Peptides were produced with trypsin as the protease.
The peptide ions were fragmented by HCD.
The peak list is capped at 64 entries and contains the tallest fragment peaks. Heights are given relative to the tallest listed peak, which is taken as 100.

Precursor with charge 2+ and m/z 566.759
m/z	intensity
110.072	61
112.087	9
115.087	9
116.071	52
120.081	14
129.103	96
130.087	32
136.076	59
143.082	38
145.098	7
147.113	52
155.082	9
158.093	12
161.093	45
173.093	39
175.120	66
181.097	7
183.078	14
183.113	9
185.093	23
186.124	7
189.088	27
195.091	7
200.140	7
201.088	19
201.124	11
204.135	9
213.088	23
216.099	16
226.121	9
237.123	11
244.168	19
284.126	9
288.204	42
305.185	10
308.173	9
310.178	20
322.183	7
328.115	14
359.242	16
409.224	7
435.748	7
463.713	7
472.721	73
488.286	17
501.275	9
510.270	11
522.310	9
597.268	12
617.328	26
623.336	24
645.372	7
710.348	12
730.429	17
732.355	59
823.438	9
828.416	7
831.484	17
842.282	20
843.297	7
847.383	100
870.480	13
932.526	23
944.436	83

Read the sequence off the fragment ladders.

A precursor at m/z 566.759 with charge 2+ means a neutral mass of 1131.503 Da.

Starting from water plus a proton (19.018), the y series reads from the C-terminus:
y1 175.120: +156.102 = R
y2 288.204: +113.084 = L/I
y3 359.242: +71.038 = A
y4 488.286: +129.044 = E
y5 617.328: +129.042 = E
y6 732.355: +115.027 = D
y7 847.383: +115.028 = D
y8 944.436: +97.053 = P
The gap from the last y ion to the whole peptide (MH+) is 188.07, which corresponds to possibly G + M, or S + T

These steps get as far as [188.07 Da]PDDEEALR, leaving the gaps open. L stands for leucine or isoleucine, which have the same mass.

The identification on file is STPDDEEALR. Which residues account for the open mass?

ST weighs 188.080, for the gap of 188.07.
The whole peptide comes to 1131.504 Da, against 1131.503 measured.

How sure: high
What each peak is:
112.09 imm. R-NH3
158.09 y1-NH3
161.09 a2
175.12 y1
189.09 b2
288.20 y2
328.12 int. PDD
359.24 y3
463.71 y8-H2O++
472.72 y8++
488.29 y4
617.33 y5
732.36 y6
847.38 y7
944.44 y8